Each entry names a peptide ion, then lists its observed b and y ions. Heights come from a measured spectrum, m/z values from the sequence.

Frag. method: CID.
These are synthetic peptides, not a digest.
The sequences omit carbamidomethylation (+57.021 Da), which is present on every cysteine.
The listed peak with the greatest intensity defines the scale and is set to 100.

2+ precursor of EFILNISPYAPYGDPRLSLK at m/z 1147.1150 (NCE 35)
390.202 1 b3
460.313 2 y4
608.838 1 y11^2
617.329 4 b5
713.467 100 y6
730.413 5 b6
738.896 2 y13^2
782.412 2 y14^2
817.445 2 b7
885.515 2 y8
952.517 5 y17^2
1009.060 1 y18^2
1017.520 3 b18^2
1048.579 2 y9
1074.062 2 b19^2
1077.562 2 b9
1082.594 2 y19^2
1216.668 4 y11
1379.732 1 y12
1408.715 2 b12
1465.736 1 b13
1476.785 16 y13
1563.817 17 y14
1580.763 14 b14
1676.901 3 y15
1677.816 2 b15
1790.944 2 y16

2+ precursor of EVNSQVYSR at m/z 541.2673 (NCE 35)
175.119 5 y1
229.118 5 b2
262.151 40 y2
262.645 2 y4^2
326.674 2 y5^2
343.161 2 b3
370.190 1 y6^2
425.214 100 y3
427.212 17 y7^2
430.193 5 b4
524.283 96 y4
558.252 5 b5
652.341 20 y5
657.320 9 b6
739.373 19 y6
820.384 6 b7
853.416 32 y7
907.416 2 b8

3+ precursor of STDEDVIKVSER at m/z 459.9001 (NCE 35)
189.087 7 b2
309.682 2 y5^2
415.758 3 y7^2
444.719 1 b8^2
473.272 2 y8^2
490.262 2 y4
537.793 6 y9^2
595.307 100 y10^2
645.830 7 y11^2

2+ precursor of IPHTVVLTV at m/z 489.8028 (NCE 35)
211.144 2 b2
219.134 68 y2
332.218 18 y3
348.203 2 b3
380.739 1 b7^2
431.286 70 y4
433.261 2 y8^2
449.251 3 b4
530.355 4 y5
548.319 16 b5
631.403 4 y6
647.388 46 b6
760.472 100 b7
768.461 2 y7
861.519 45 b8

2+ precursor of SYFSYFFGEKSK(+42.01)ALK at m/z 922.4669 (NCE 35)
260.197 1 y2
331.234 5 y3
398.171 7 b3
485.203 5 b4
501.340 9 y4
525.303 3 y9^2
588.372 27 y5
598.837 7 y10^2
648.266 27 b5
672.301 1 b11^2
680.369 11 y11^2
716.466 34 y6
723.885 38 y12^2
757.354 3 b12^2
792.872 6 b13^2
795.335 6 b6
797.419 65 y13^2
845.509 16 y7
849.414 2 b14^2
878.951 9 y14^2
902.531 99 y8
942.403 3 b7
999.425 2 b8
1049.599 100 y9
1128.467 10 b9
1196.667 89 y10
1256.562 3 b10
1343.594 7 b11
1359.731 22 y11
1446.763 21 y12
1513.700 8 b12
1584.737 14 b13
1593.831 5 y13
1697.821 11 b14

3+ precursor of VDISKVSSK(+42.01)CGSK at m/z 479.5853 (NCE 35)
215.103 10 b2
328.187 1 b3
354.671 1 y6^2
398.187 2 y7^2
408.727 2 b8^2
415.219 1 b4
451.197 2 y4
511.769 4 y9^2
555.285 19 y10^2
611.827 100 y11^2
669.340 25 y12^2

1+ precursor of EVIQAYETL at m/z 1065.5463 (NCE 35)
470.261 6 b4
541.298 22 b5
596.293 6 y5
704.361 42 b6
724.351 17 y6
833.404 77 b7
837.435 13 y7
934.452 100 b8

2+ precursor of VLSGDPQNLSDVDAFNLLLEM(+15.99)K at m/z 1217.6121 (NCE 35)
423.191 3 y3
472.240 8 b5
536.275 14 y4
649.359 13 y5
654.847 5 y11^2
697.352 4 b7
712.361 4 y12^2
755.877 1 y13^2
762.443 7 y6
811.394 7 b8
812.419 7 y14^2
869.440 7 y15^2
876.486 15 y7
924.479 27 b9
933.469 1 y16^2
981.996 100 y17^2
1011.511 8 b10
1023.554 16 y8
1039.509 3 y18^2
1068.020 4 y19^2
1094.591 25 y9
1111.536 22 y20^2
1126.537 9 b11
1168.078 3 y21^2
1209.618 7 y10
1225.606 3 b12
1308.687 16 y11
1340.633 8 b13
1411.670 5 b14
1423.714 20 y12
1510.746 50 y13
1558.738 7 b15
1623.830 9 y14
1672.781 3 b16
1737.873 8 y15
1785.865 6 b17
1898.949 7 b18
1962.984 6 y17

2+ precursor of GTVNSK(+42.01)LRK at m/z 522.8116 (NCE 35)
159.076 3 b2
258.145 3 b3
303.214 17 y2
337.221 6 y5^2
372.188 6 b4
394.243 61 y6^2
416.298 29 y3
443.777 100 y7^2
449.759 8 b8^2
459.220 3 b5
494.301 20 y8^2
586.404 23 y4
629.325 2 b6
673.436 52 y5
742.409 3 b7
787.478 74 y6
886.547 14 y7
898.510 27 b8

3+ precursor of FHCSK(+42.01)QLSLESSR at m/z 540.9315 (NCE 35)
175.119 4 y1
239.616 1 y4^2
262.151 6 y2
285.135 6 b2
296.158 5 y5^2
339.674 7 y6^2
349.183 32 y3
351.655 8 b5^2
396.217 13 y7^2
415.684 30 b6^2
445.165 2 b3
460.246 9 y8^2
472.226 100 b7^2
478.226 92 y4
515.742 82 b8^2
532.197 45 b4
572.284 43 b9^2
591.310 58 y5
636.806 42 b10^2
668.830 5 y11^2
678.342 63 y6
680.322 20 b11^2
702.303 9 b5
723.838 6 b12^2
737.359 6 y12^2
791.426 13 y7
830.361 13 b6
919.484 4 y8
943.445 8 b7
1030.477 6 b8